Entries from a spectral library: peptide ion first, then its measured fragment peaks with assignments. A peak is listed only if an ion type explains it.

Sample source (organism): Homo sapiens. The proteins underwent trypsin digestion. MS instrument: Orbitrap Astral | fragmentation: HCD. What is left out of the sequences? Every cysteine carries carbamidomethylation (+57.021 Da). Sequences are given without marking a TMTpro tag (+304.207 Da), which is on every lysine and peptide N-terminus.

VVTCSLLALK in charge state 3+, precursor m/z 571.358
305.213=22.7% <whole tag>
404.282=17.1% <b1>
451.319=100.0% <y1>
503.354=32.3% <b2>
564.409=43.6% <y2>
586.390=12.5% <b3-18>
604.397=31.5% <b3>
605.358=7.6% <y8^2>
635.443=54.1% <y3>
746.416=24.8% <b4-18>
748.526=13.3% <y4>
764.439=12.4% <b4>
833.451=63.6% <b5-18>
851.461=56.7% <b5>
936.552=8.4% <a6>
937.554=9.7% <a6 M+1>
946.537=16.1% <b6-18>
964.539=27.6% <b6>
Chance of being right: 0.99